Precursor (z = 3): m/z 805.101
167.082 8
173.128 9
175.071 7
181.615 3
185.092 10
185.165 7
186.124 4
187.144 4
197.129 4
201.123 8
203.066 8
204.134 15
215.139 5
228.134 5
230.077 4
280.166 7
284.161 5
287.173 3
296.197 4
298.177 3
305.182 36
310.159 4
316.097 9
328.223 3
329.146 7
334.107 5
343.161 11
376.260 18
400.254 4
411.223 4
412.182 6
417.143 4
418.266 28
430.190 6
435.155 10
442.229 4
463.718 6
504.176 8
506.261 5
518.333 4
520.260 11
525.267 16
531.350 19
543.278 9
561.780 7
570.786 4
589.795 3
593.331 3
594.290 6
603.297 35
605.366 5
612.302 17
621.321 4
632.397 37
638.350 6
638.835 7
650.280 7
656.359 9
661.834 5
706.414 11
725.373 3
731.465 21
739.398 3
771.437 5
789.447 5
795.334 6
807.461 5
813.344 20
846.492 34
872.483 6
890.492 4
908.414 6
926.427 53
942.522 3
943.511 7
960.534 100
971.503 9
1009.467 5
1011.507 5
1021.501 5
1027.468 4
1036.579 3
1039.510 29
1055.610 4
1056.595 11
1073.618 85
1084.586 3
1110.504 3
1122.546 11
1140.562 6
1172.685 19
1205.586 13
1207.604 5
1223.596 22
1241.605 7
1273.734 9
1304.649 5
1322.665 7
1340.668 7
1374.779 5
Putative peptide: DSMTSKYLLTTVINDVTLLTGK (confidence 0.99)
PTMs: none; Chemical formula: C106H181N25O36S; Theoretical neutral mass: 2412.2822 Da; Explained intensity: 73%; Bond coverage: 18 of 21; Source protein: Nuclear pore complex protein Nup205 (Nup205, Q8IQV9); Residues: 1883-1904; Taxon: Drosophila melanogaster; Measured neutral mass: 2412.281 Da; Order not shown by the fragments: D1-S2, S5-K6, G21-K22
Fragment assignments: 960.534 y9 | 1073.618 y10 | 926.427 b8 | 632.397 y6 | 305.182 y3 | 846.492 y8 | 1039.510 b9 | 418.266 y4 | 1223.596 b11-H2O | 731.465 y7 | 813.344 b7 | 531.350 y5 | 1172.685 y11 | 612.302 b11-H2O++ | 204.134 y2 | 1122.546 b10-H2O | 343.161 internal-IND | 520.260 b9++ | 1056.595 y10-NH3 | 435.155 b4 | 1273.734 y12 | 316.097 b3-H2O | 203.066 b2 | 201.123 y4-NH3++ | 504.176 b5-H2O | 1340.668 b12 | 561.780 b10-H2O++ | 1322.665 b12-H2O | 943.511 y9-NH3 | 175.071 a2 | 329.146 internal-NDV | 650.280 b6 | 1241.605 b11 | 1140.562 b10 | 430.190 internal-NDVT | 463.718 b8++ | 795.334 b7-H2O | 908.414 b8-H2O | 228.134 internal-IN | 1021.501 b9-H2O | 1374.779 y13 | 661.834 b12-H2O++ | 215.139 internal-LT | 334.107 b3 | 442.229 internal-VIND | 518.333 internal-KYLL | 230.077 internal-ND | 400.254 y4-H2O | 1055.610 y10-H2O | 197.129 internal-LT-H2O | 186.124 y2-H2O | 417.143 b4-H2O | 570.786 b10++ | 187.144 internal-LT-CO | 942.522 y9-H2O | 287.173 y3-H2O | 328.223 internal-LLT

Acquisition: Material from Drosophila melanogaster was analysed. Ovaries lysed in SDS, acetone precipitated, urea denatured, reduced, alkylated, trypsin digested; biotinylated peptides enriched on streptavidin beads and eluted with acetonitrile/TFA; label-free LC-MS/MS on Orbitrap Eclipse. Protease: trypsin. Acquisition details: instrument Orbitrap Eclipse, fragmentation HCD.